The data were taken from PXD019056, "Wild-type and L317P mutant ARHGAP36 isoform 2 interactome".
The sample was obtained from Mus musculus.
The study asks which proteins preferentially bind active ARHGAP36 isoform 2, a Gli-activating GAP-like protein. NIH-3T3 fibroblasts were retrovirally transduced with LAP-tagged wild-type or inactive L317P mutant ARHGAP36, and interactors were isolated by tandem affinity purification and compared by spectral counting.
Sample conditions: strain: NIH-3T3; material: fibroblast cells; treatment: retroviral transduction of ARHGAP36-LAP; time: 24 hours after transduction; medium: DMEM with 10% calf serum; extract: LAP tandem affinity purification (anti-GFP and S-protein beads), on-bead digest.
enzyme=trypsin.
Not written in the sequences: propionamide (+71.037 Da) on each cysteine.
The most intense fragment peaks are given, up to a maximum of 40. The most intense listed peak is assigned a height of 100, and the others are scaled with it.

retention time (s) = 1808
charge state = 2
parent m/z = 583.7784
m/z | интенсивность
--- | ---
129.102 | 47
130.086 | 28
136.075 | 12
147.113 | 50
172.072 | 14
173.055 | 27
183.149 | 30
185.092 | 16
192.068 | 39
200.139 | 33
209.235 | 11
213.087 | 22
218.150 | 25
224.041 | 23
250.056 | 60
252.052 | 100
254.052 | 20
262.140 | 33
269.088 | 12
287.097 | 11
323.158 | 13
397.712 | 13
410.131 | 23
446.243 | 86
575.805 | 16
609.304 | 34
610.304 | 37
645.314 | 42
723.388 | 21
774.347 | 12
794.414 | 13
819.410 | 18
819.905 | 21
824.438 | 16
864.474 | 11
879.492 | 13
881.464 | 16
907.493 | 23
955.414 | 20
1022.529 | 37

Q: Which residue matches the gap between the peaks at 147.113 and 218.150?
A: Peak-to-peak difference 71.037; matches alanine (A), residue mass 71.037.

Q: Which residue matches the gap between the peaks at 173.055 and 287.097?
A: A gap of 114.042 fits asparagine (N), residue mass 114.043.

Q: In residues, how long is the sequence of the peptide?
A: It contains 11 residues.

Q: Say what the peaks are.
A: 129.102 [y1-H2O], 130.086 [y1-NH3], 136.075 [imm Y], 147.113 [y1], 173.055 [b2], 200.139 [y2-H2O], 218.150 [y2], 269.088 [b3-H2O], 287.097 [b3], 446.243 [y4], 609.304 [y5]

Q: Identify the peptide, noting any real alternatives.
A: DGNGTIYPMAK
Match confidence: 99%

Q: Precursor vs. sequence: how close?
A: That is an error of -1.3 ppm, since the calculated m/z is 583.7792.

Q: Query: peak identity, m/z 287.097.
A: Assignment for m/z 287.097: b3, i.e. the first 3 residues (DGN), charge 1+.

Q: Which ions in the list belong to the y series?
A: y1, y2, y4 and y5.

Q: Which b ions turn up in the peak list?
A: b2 and b3.